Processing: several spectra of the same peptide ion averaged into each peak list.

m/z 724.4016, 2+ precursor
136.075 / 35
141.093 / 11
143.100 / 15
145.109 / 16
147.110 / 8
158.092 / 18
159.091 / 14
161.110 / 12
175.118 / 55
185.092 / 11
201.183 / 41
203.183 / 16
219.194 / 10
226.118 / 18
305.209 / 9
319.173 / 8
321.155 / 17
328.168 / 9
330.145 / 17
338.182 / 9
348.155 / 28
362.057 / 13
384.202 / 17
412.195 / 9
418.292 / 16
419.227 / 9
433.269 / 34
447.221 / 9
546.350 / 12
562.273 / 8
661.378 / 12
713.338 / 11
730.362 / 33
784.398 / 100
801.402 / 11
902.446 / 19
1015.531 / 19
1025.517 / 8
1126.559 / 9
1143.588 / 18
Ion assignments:
175.118 → y(1) +R
319.173 → y(3) +SG
562.273 → y(5) +GW
730.362 → y(7) +PA
801.402 → y(8) +A
902.446 → y(9) +T
1015.531 → y(10) +L
433.269 → b(1) +(itraq8)-Q
546.350 → b(2) +L
158.092 → y(1)-NH3
713.338 → y(7)-NH3
226.118 → PAG internal
412.195 → PAGW internal
159.091 → immonium W
305.209 → whole tag
Proposed sequence: (itraq8)-QLTAPAGWSGR
Estimated confidence: very high, 99%
Modifications: an iTRAQ 8-plex tag on the N-terminus
Formula: C57[13C]7H102N19[15N]O18
Monoisotopic mass: 1446.7886 Da
Share of listed intensity explained: 37%
Organism: Arabidopsis thaliana
Order not shown by the fragments: P5-A6, G7-W8, S9-G10

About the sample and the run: The sample is from Arabidopsis thaliana. The spectra were recorded with HCD fragmentation.